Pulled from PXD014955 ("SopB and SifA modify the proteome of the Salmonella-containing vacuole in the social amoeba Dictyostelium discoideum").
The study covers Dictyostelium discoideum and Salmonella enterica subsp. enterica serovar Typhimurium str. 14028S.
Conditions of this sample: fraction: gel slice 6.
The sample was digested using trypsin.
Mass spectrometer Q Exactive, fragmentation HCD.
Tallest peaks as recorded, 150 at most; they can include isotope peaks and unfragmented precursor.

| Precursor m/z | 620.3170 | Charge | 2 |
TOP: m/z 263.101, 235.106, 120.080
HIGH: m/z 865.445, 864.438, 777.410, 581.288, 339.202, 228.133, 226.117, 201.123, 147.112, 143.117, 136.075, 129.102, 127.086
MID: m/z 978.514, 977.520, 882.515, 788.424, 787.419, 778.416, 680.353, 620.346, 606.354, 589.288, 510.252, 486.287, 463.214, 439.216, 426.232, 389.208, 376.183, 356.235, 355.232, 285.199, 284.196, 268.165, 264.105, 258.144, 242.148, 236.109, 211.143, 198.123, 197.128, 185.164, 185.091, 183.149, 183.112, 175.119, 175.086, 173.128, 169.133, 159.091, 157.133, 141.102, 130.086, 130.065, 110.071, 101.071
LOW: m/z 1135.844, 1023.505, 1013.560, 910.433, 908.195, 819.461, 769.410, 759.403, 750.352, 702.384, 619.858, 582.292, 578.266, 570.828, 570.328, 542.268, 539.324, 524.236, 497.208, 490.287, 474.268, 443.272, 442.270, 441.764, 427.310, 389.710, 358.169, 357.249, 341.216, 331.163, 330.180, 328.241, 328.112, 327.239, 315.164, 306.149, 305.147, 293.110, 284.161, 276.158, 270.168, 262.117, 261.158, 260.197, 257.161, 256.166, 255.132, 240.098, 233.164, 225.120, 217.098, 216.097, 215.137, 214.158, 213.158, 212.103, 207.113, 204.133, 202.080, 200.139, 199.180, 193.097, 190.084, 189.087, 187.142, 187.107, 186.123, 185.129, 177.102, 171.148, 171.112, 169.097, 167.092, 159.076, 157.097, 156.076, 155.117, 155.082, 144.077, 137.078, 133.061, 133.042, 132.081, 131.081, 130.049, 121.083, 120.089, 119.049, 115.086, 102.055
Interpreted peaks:
* 147.11 = y1 +K
* 276.16 = y2 +E
* 439.22 = y3 +Y
* 510.25 = y4 +A
* 581.29 = y5 +A
* 680.35 = y6 +V
* 777.41 = y7 +P
* 389.21 = y7^2
* 864.44 = y8 +S
* 977.52 = y9 +L
* 263.10 = b2 +DF
* 376.18 = b3 +L
* 463.21 = b4 +S
* 129.10 = y1-18
* 130.09 = y1-17
* 258.14 = y2-18
* 759.40 = y7-18
* 358.17 = b3-18
* 235.11 = a2
* 143.12 = internal VA-28
* 157.10 = internal SP-28
* 169.13 = internal PV-28
* 171.11 = internal VA
* 173.13 = internal LS-28
* 183.11 = internal LS-18
* 185.09 = internal SP
* 197.13 = internal PV
* 201.12 = internal LS
* 233.16 = internal FL-28
* 242.15 = internal VAA
* 261.16 = internal FL
* 268.17 = internal PVA
* 293.11 = internal YE
* 339.20 = internal PVAA
* 102.06 = E immonium
* 120.08 = F immonium
* 136.08 = Y immonium
* 121.08 = F immonium isotope
* 137.08 = Y immonium isotope
* 236.11 = a2 isotope
* 264.11 = b2 isotope
* 389.71 = y7^2 isotope
* 582.29 = y5 isotope
* 778.42 = y7 isotope
* 865.45 = y8 isotope
Proposed sequence: DFLSPVAAYEK
Estimated probability: 99%
Also possible: none close
Theoretical neutral mass: 1238.6183 Da
Precursor error: +0.9 ppm
Explained intensity: 59%
Bond coverage: 9 of 10
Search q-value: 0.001
Protein match: Homogentisate 1,2-dioxygenase (hgd, Q54QI4)
Organism: Dictyostelium discoideum
Measured neutral mass: 1238.619 Da